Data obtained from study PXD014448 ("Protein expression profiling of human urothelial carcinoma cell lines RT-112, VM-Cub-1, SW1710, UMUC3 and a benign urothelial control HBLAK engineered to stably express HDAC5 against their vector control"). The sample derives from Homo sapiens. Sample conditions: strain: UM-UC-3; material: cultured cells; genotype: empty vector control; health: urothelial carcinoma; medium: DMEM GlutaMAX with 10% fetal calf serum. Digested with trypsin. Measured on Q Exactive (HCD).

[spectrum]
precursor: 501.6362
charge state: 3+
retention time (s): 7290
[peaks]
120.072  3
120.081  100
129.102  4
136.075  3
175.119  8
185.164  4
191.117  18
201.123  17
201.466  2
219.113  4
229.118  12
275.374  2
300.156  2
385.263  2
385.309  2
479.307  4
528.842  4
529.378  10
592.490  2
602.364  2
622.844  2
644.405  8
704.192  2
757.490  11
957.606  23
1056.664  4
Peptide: FADIVSILDKLIR
Estimated probability: 99%
Modified residues: none
Formula: C70H119N17O19
Calculated mass: 1501.8868 Da
Matched intensity: 88%
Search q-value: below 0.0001
Organism: Homo sapiens
Fragment ions: imm(F) = 120.081, y1 = 175.119, a2 = 191.117, internal-SI = 201.123, b2 = 219.113, internal-DI = 229.118, internal-ADI = 300.156, y8²⁺ = 479.307, y9²⁺ = 528.842, y4 = 529.378, y5 = 644.405, y6 = 757.490, y8 = 957.606, y9 = 1056.664